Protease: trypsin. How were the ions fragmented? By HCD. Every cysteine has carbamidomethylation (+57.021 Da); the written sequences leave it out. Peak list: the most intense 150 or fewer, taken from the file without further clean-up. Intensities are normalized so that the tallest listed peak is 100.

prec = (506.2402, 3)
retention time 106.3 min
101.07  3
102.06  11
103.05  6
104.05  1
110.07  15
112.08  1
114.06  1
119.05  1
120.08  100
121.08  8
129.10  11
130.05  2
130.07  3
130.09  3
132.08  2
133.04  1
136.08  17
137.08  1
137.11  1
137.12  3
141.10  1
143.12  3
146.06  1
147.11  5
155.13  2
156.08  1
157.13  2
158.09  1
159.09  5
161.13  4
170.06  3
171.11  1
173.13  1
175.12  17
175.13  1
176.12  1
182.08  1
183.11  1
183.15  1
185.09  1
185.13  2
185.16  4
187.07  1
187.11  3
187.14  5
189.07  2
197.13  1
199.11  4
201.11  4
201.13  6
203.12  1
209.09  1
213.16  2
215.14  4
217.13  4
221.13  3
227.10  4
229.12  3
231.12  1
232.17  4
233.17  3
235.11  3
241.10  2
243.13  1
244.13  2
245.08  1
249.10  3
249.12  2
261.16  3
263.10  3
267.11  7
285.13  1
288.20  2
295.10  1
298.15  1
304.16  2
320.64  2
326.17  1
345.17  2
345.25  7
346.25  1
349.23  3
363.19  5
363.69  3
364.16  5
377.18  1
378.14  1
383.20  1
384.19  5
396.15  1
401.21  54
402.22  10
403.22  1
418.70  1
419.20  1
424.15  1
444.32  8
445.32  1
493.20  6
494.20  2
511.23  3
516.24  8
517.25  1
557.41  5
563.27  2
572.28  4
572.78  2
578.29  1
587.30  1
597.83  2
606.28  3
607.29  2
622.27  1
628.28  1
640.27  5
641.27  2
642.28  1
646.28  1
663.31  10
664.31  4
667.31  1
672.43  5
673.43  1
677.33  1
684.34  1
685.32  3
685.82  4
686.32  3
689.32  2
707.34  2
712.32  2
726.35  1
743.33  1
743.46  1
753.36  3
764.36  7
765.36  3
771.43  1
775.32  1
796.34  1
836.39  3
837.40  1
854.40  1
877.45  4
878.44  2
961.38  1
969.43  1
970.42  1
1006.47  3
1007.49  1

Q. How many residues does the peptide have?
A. The peptide has 12 residues.

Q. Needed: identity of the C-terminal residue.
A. Arginine (R).

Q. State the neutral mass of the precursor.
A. 1515.699 Da, where the mass equals 3 times (m/z − 1.00728).

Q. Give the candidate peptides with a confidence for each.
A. FPEHELTFDPQ(+0.98)R
Assignment confidence: 99%

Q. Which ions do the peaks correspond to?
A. 102.06 imm E, 110.07 imm H, 120.08 imm F, 121.08 imm F isotope, 158.09 y1-NH3+, 175.12 y1+, 176.12 y1+ isotope, 187.14 LT-CO internal, 197.13 LT-H2O internal, 199.11 PE-CO internal, 201.11 y3++, 209.09 PE-H2O internal, 215.14 LT internal, 217.13 a2+, 221.13 TF-CO internal, 227.10 PE internal, 235.11 FD-CO internal, 243.13 EL internal, 249.10 EH-H2O internal, 249.12 TF internal, 263.10 FD internal, 267.11 EH internal, 304.16 y2+, 320.64 b5++, 377.18 b6++, 378.14 EHE-H2O internal, 383.20 y3-H2O+, 384.19 y3-NH3+, 396.15 EHE internal, 401.21 y3+, 402.22 y3+ isotope, 403.22 y3+ 2nd isotope, 418.70 b7-H2O++, 493.20 PEHE internal, 494.20 PEHE internal isotope, 511.23 b4+, 516.24 y4+, 517.25 y4+ isotope, 563.27 y9-H2O++, 572.28 y9++, 572.78 y9++ isotope, 606.28 PEHEL internal, 607.29 PEHEL internal isotope, 622.27 b5-H2O+, 628.28 y10-NH3++, 640.27 b5+, 641.27 b5+ isotope, 646.28 y5-NH3+, 663.31 y5+, 664.31 y5+ isotope, 685.32 y11++, 685.82 y11++ isotope, 686.32 y11++ 2nd isotope, 707.34 PEHELT internal, 753.36 b6+, 764.36 y6+, 836.39 b7-H2O+, 837.40 b7-H2O+ isotope, 854.40 b7+, 877.45 y7+, 878.44 y7+ isotope, 1006.47 y8+